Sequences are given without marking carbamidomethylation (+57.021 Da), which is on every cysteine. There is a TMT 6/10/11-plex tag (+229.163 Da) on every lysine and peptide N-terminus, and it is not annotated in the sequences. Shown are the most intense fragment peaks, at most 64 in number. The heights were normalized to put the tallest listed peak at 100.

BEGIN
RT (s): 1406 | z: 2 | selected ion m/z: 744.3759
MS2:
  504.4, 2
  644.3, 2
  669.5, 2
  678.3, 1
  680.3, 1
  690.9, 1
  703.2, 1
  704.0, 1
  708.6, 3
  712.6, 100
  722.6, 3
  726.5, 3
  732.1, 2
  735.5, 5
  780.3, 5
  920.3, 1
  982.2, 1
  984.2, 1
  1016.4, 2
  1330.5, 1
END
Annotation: 735.5 precursor-H2O++, 780.3 y4, 984.2 b6
Ranking:
- M(+15.99)ESDFEQK [fairly high]
Mods: oxidation on M1; Molecular formula: C58[13C]8H104N12[15N]2O22S; Error: -0.5 ppm; Intensity explained: 8%; Cleavages seen: 2 of 7; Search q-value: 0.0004; Protein match: Protein diaphanous homolog 1 (DIAPH1, O60610); Precursor neutral mass: 1486.737 Da; Residues whose order the peaks leave open: M1-D4, F5-E6, Q7-K8

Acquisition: The biological source of the sample is Homo sapiens. Conditions of this sample: run type: fraction series; material: hiPSC-derived pancreatic endocrine cells and adult pancreatic islets (mixed in TMT pool); extract: basic pH reversed-phase peptide fraction. Proteins were proteolysed with trypsin. The measurements used Orbitrap Fusion as the mass spectrometer and CID for fragmentation. Fragment m/z values are accurate only to about 0.5.